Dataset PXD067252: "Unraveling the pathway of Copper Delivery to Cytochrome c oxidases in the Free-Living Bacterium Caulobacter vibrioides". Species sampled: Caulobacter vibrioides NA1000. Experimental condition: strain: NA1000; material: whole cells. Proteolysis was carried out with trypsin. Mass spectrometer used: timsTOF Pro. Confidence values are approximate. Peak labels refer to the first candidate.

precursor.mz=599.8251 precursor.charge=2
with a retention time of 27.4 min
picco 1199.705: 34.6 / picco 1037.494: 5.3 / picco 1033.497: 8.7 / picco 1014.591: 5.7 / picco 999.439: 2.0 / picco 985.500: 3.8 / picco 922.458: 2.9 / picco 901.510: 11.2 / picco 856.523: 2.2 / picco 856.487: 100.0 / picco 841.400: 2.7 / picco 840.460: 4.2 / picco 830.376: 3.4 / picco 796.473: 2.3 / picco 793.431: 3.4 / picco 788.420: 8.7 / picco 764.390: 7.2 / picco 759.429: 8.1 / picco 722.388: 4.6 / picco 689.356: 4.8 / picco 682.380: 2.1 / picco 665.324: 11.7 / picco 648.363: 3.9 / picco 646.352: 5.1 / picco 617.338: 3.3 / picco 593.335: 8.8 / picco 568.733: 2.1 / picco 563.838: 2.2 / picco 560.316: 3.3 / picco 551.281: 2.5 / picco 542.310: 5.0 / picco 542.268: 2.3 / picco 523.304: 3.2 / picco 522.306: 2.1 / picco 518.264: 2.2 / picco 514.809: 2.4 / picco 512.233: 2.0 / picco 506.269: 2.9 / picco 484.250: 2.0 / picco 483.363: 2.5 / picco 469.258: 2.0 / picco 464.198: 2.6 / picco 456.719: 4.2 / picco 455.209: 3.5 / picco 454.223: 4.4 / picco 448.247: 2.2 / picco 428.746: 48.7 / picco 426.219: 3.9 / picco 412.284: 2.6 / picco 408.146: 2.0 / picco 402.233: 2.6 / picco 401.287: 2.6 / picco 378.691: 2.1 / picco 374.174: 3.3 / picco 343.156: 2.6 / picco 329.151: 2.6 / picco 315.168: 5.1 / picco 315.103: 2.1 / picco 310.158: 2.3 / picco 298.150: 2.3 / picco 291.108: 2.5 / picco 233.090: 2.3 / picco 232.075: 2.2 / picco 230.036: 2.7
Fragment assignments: y5 646.352 | y6 759.429 | y7 856.487 | y7++ 428.746 | y10++ 542.310 | b4 343.156 | y5-NH3++ 315.168 | int. PLED 455.209
Possible sequences:
* DGGIPLEDVKR	good, 90%
Chemical formula: C51H87N15O18
Calculated monoisotopic mass: 1197.6354 Da
Mass error: +0.2 ppm
Cleavages seen: 4 of 10
Protein: Antitoxin RelB3 (relB3, Q9A4F5)
Residues: 85-95